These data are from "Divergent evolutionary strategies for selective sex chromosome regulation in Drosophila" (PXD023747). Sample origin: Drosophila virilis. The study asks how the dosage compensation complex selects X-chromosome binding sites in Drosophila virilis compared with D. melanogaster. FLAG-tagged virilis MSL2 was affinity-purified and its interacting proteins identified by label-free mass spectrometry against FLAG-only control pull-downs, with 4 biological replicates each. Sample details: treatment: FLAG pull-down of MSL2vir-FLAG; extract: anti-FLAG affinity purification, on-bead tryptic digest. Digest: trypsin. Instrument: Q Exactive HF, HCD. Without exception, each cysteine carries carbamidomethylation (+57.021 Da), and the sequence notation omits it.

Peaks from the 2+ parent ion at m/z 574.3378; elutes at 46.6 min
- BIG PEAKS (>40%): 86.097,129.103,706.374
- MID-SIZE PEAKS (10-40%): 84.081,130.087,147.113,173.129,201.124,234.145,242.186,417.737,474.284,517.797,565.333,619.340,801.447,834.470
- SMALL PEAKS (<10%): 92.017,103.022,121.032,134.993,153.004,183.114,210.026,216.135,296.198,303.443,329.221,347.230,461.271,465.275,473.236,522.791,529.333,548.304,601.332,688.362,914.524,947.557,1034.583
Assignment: LSLKSASNLSK (confidence 99%)
Modified residues: none
Monoisotopic mass: 1146.6608 Da
Precursor error: +0.2 ppm
Bond coverage: 10 of 10
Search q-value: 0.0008
Neutral mass: 1146.661 Da
Order not fixed by the main ion series: none
Peaks accounted for:
  84.08 K-NH3 immonium
  86.10 L/I immonium
  129.10 y1-H2O
  130.09 y1-NH3
  147.11 y1
  173.13 a2
  183.11 b2-H2O
  201.12 b2
  216.14 y2-H2O
  234.15 y2
  242.19 int LK
  296.20 b3-H2O
  329.22 y3-H2O
  347.23 y3
  417.74 y8^2
  461.27 y4
  465.28 y9-H2O^2
  474.28 y9^2
  517.80 y10^2
  529.33 b5
  548.30 y5
  565.33 p-H2O^2
  601.33 y6-H2O
  619.34 y6
  688.36 y7-H2O
  706.37 y7
  801.45 b8
  834.47 y8
  914.52 b9
  947.56 y9
  1034.58 y10